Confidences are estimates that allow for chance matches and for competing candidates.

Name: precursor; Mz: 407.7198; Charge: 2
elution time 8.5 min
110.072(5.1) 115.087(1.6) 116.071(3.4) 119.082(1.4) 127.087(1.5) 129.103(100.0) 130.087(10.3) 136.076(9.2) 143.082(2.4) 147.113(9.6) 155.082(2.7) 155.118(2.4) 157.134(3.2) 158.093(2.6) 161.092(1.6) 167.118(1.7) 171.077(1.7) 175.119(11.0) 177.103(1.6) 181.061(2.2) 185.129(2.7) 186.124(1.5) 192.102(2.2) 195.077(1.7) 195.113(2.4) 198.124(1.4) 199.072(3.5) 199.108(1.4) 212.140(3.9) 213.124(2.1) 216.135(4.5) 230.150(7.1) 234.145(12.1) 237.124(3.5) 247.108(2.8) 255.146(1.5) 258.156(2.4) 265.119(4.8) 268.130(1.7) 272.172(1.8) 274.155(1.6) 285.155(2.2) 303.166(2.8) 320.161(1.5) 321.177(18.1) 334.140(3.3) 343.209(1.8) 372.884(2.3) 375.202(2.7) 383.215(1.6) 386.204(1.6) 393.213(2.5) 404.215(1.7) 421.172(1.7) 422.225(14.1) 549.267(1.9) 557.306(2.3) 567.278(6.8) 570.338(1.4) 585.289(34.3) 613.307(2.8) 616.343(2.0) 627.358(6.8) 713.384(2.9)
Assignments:
y1	147.11
y2	234.15
y3	321.18
y4	422.23
y5	585.29
y6	713.38
b2	230.15
b3	393.21
y1-H2O	129.10
y1-NH3	130.09
y2-H2O	216.14
y3-H2O	303.17
y4-H2O	404.22
y5-H2O	567.28
b2-H2O	212.14
b2-NH3	213.12
b3-H2O	375.20
internal YT-CO	237.12
internal YT-H2O	247.11
internal YT	265.12
Y immonium	136.08
Match: TKYTSSK
Confidence in the match: 99%
Chemical formula: C35H59N9O13; Calculated mass: 813.4232 Da; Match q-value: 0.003; Precursor neutral mass: 813.425 Da; Order taken from the database: none

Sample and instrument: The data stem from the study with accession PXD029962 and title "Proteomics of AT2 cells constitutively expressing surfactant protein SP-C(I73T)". The biological material was derived from Mus musculus. Digestion was done with trypsin. Precursors were fragmented using HCD; instrument: Q Exactive HF.